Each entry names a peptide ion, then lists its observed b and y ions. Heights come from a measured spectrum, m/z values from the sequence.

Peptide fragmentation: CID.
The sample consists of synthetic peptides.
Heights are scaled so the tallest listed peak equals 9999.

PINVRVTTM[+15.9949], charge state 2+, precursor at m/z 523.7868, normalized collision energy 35
166.05 <1000> [y1]
211.14 <1999> [b2]
267.10 <1600> [y2]
325.19 <1300> [b3]
368.15 <700> [y3]
390.74 <200> [b7 2+]
418.72 <200> [y7 2+]
424.26 <800> [b4]
441.26 <500> [b8 2+]
467.22 <800> [y4]
475.26 <200> [y8 2+]
580.36 <1000> [b5]
623.32 <2199> [y5]
679.42 <1300> [b6]
722.39 <1500> [y6]
780.47 <2199> [b7]
836.43 <9999> [y7]
881.52 <1700> [b8]
949.51 <500> [y8]

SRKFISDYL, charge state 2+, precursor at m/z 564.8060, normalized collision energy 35
244.14 <700> [b2]
295.17 <4399> [y2]
316.70 <100> [b5 2+]
360.21 <1000> [b6 2+]
372.24 <1000> [b3]
410.19 <300> [y3]
417.73 <5097> [b7 2+]
443.24 <400> [y7 2+]
497.22 <700> [y4]
499.26 <9999> [b8 2+]
519.30 <1500> [b4]
521.29 <400> [y8 2+]
610.31 <300> [y5]
632.39 <6000> [b5]
719.42 <1899> [b6]
757.38 <300> [y6]
834.45 <7699> [b7]
885.47 <600> [y7]
997.51 <600> [b8]

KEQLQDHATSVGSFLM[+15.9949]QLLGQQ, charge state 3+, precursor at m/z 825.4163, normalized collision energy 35
258.14 <200> [b2]
332.16 <400> [y3]
440.22 <100> [b7 2+]
445.24 <600> [y4]
475.74 <100> [b8 2+]
499.29 <100> [b4]
526.26 <400> [b9 2+]
558.32 <800> [y5]
569.78 <300> [b10 2+]
627.35 <300> [b5]
647.82 <600> [b12 2+]
686.38 <800> [y6]
691.34 <700> [b13 2+]
742.37 <700> [b6]
764.87 <2199> [b14 2+]
833.42 <100> [y7]
866.94 <200> [y16 2+]
894.93 <1400> [b16 2+]
924.45 <500> [y17 2+]
946.50 <800> [y8]
950.47 <300> [b8]
958.96 <1400> [b17 2+]
988.48 <200> [y18 2+]
1015.50 <3999> [b18 2+]
1045.02 <200> [y19 2+]
1051.52 <900> [b9]
1072.05 <9999> [b19 2+]
1093.57 <700> [y9]
1100.56 <2099> [b20 2+]
1109.05 <500> [y20 2+]
1138.55 <200> [b10]
1164.59 <6201> [b21 2+]
1173.57 <100> [y21 2+]
1180.60 <200> [y10]
1237.62 <900> [b11]
1423.72 <100> [y13]